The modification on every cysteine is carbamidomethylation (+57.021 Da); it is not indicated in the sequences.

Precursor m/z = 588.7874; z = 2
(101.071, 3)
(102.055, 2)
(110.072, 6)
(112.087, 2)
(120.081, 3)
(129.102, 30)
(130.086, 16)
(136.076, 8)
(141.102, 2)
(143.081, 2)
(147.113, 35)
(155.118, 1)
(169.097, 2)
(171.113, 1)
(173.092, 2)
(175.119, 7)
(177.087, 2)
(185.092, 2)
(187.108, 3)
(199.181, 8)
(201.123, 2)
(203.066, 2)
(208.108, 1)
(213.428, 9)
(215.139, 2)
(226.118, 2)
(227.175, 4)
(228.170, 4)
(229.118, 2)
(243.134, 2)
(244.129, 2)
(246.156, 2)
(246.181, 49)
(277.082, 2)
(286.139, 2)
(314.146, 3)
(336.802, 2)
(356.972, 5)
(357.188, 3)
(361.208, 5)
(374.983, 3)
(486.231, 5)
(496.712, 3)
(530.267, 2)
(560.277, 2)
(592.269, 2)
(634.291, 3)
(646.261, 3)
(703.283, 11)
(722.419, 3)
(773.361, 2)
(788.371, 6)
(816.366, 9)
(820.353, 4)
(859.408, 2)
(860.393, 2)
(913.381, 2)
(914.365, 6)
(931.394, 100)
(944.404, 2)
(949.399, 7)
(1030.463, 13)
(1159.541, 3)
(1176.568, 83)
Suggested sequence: RAEECGIDVK [0.99]
Calculated monoisotopic mass: 1175.5605 Da; Mass error: -0.2 ppm; Backbone bonds with an ion: 7 of 9; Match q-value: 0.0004; Precursor neutral mass: 1175.560 Da
Labelled peaks:
- y1, 147.113
- y2, 246.181
- y3, 361.208
- b3, 357.188
- b4, 486.231
- b5, 646.261
- b6, 703.283
- b7, 816.366
- b8, 931.394
- b9, 1030.463
- y1-H2O, 129.102
- y1-NH3, 130.086
- y2-H2O, 228.170
- b8-H2O, 913.381
- b8-NH3, 914.365
- a7, 788.371
- parent, 1176.568
- GI internal, 171.113
- ID-CO internal, 201.123
- ID internal, 229.118
- GID internal, 286.139
- imm E, 102.055
- imm R-NH3, 112.087

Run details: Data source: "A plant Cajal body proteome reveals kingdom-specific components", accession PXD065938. The biological source of the sample is Nicotiana benthamiana. Formaldehyde-fixed leaves; FANS then FAPS of CoilinA-GFP particles, ultracentrifugation; or TurboID biotin labelling with streptavidin enrichment. SDS-PAGE in-gel digestion, C18 StageTips; nanoLC-MS/MS on Exploris 480 (top20 HCD) or Q Exactive HF (top7). The sample: material: leaf; extract: streptavidin-enriched biotinylated proteins; treatment: biotin labelling; method: Q Exactive HF, top7; pooled peak list. Peptides were produced with trypsin as the protease. Fragment m/z values are singly charged equivalents where a charge could be assigned, and as recorded otherwise.